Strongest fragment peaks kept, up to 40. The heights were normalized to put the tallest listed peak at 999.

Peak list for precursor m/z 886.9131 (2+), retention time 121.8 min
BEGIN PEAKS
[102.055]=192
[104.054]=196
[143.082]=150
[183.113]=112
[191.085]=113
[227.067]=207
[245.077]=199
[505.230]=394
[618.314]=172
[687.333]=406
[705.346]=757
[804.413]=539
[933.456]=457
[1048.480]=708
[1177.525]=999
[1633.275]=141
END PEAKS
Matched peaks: b2 (505.230), b3 (618.314), b4 (705.346), b5 (804.413), b6 (933.456), b7 (1048.480), b8 (1177.525), b4-H2O (687.333), internal-ED-H2O (227.067), internal-ED (245.077), E immonium (102.055), M immonium (104.054)
Match: (+229.16)-C(+57.02)DLSVEDEVLSMF
Estimated confidence: 0.99
Other contenders: none in contention
Modified residues: a TMT 6/10/11-plex tag on the N-terminus and carbamidomethylation on C1 | Monoisotopic mass: 1771.8211 Da | Mass error: -5.3 ppm | Intensity explained: 91% | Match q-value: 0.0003 | Observed mass: 1771.812 Da | Order not fixed by the main ion series: C1-D2, V9-F13

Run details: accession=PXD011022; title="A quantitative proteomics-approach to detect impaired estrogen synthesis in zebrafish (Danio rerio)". Biological source: Danio rerio. Recorded for this sample: material: liver; time: 21 days exposure. Enzyme used for proteolysis: trypsin. The mass spectrometer was Q Exactive.